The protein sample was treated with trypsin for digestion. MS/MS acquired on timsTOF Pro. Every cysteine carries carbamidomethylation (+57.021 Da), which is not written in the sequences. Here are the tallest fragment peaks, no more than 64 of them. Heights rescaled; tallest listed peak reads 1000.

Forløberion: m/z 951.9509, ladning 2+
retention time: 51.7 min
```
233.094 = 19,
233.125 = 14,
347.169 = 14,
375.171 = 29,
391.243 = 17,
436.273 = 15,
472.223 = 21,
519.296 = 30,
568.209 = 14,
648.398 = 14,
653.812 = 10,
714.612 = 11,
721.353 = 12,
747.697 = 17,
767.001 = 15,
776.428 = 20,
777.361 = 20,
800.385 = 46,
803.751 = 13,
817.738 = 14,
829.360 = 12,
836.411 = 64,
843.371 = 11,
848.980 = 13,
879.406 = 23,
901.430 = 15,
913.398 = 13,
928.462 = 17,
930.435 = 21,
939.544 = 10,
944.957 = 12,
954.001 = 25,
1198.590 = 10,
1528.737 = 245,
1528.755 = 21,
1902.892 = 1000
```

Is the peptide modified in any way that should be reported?
No, nothing to report.

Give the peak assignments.
391.243: y3, 519.296: y4, 776.428: y6, 1528.737: y12, 800.385: y13^2, 901.430: y15^2, 233.094: b2, 375.171: b4, 472.223: b5, 1902.892: precursor

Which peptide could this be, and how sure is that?
#1 TMAAPYAEEYKEQLMK	99%

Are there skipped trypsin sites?
1, C-terminal to K11.